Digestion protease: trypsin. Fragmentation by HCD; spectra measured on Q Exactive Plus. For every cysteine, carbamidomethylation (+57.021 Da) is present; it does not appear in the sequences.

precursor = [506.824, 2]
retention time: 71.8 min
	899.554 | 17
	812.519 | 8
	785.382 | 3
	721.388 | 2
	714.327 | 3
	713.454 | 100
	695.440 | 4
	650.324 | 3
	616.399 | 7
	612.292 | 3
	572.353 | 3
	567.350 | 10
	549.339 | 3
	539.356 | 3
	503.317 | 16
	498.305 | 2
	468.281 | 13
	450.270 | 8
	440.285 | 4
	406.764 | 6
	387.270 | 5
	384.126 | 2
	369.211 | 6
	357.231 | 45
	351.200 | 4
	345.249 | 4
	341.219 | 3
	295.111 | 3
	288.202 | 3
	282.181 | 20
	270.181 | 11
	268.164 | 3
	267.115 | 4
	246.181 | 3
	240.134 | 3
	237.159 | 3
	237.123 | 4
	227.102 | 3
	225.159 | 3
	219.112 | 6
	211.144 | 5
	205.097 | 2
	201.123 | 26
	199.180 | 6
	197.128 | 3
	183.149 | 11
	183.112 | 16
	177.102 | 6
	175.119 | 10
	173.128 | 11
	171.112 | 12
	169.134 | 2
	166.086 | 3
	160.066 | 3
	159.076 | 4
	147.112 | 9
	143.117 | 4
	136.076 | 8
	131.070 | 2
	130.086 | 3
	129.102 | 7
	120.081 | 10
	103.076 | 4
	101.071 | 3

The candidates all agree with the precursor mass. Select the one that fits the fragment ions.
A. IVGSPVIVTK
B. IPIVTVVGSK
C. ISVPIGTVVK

C, sequence ISVPIGTVVK. Matched b and y ions: 3 for A, 3 for B and 12 for C.

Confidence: 0.99
Marked peaks: y1 at 147.112; y2 at 246.181; y3 at 345.249; y5 at 503.317; y6 at 616.399; y7 at 713.454; y7++ at 357.231; y8 at 812.519; y8++ at 406.764; y9 at 899.554; b2 at 201.123; b6 at 567.350; y1-H2O at 129.102; y1-NH3 at 130.086; y7-H2O at 695.440; b2-H2O at 183.112; b3-H2O at 282.181; b6-H2O at 549.339; a2 at 173.128; a6 at 539.356; prec-NH3++ at 498.305; internal IG-CO at 143.117; internal GT at 159.076; internal VP-CO at 169.134; internal IG at 171.112; internal PI-CO at 183.149; internal VP at 197.128; internal PI at 211.144; internal PIG at 268.164; internal PIGT at 369.211; internal PIGTV at 468.281